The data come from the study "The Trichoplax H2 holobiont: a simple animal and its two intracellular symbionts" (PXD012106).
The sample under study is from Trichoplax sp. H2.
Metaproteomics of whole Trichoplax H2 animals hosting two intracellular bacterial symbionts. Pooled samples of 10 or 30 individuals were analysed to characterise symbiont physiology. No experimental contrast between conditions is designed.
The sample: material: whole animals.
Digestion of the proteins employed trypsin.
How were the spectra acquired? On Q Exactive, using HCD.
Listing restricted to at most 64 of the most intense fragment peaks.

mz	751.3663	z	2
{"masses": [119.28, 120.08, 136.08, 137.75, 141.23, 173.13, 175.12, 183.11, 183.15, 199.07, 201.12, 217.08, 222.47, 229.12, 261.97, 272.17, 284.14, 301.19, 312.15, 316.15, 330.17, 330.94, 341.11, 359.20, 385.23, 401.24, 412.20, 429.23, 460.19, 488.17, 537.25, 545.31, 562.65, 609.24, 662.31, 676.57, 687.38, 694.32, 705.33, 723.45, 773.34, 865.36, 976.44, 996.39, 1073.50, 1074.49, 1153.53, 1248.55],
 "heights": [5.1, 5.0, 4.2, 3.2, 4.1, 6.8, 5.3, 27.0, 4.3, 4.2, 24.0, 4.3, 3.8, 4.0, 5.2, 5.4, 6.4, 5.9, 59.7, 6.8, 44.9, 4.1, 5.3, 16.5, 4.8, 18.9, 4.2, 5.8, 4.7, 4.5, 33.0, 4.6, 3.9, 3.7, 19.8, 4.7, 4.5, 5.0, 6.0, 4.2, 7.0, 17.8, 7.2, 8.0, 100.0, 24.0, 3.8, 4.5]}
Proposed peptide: LSEVPWQGTGGNEK (probable, 90%)
PTMs: none
Theoretical neutral mass: 1500.7209 Da
Share of listed intensity explained: 67%
Protein match: Intraflagellar transport protein 172 homolog (TRIADDRAFT_24195, B3RUM2)
Location: 387-400
Neutral mass: 1500.718 Da
Matched peaks: 173.13 is a2, 183.11 is b2-H2O, 199.07 is SE-H2O internal, 201.12 is b2, 217.08 is SE internal, 229.12 is EV internal, 284.14 is PW internal, 312.15 is b3-H2O, 316.15 is SEV internal, 330.17 is b3, 401.24 is a4, 412.20 is PWQ internal, 429.23 is b4, 537.25 is y10++, 662.31 is y7, 773.34 is y8-NH3, 976.44 is y9, 1073.50 is y10